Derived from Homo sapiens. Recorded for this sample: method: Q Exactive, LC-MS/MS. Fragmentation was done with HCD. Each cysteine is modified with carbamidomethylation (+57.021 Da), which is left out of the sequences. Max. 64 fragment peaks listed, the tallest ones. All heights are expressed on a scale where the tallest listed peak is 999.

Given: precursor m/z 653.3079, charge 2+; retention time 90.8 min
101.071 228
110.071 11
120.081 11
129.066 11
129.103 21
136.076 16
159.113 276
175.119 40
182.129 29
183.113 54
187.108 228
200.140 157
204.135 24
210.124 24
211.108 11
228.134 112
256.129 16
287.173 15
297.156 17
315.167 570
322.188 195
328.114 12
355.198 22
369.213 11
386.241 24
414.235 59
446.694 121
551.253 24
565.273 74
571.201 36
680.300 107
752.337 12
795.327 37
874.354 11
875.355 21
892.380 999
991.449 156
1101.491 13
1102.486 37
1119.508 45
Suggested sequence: SVQVPDDQDFR
How sure: secure
Elemental formula: C55H84N16O21; Calculated mass: 1304.5997 Da; Intensity explained: 93%; Organism: Homo sapiens; Stretches of unproven order: S1-V2, Q8-D9
Assignments:
imm. Q 101.07
imm. F 120.08
a2 159.11
y1 175.12
b2 187.11
int VQ-28 200.14
int VQ 228.13
a3 287.17
b3-18 297.16
b3 315.17
y2 322.19
int PDD 328.11
a4 386.24
b4 414.24
y7^2+ 446.69
y9-18^2+ 551.25
y4 565.27
int PDDQD 571.20
y5 680.30
y6 795.33
y7-17 875.36
y7 892.38
y8 991.45
y9-18 1101.49
y9-17 1102.49
y9 1119.51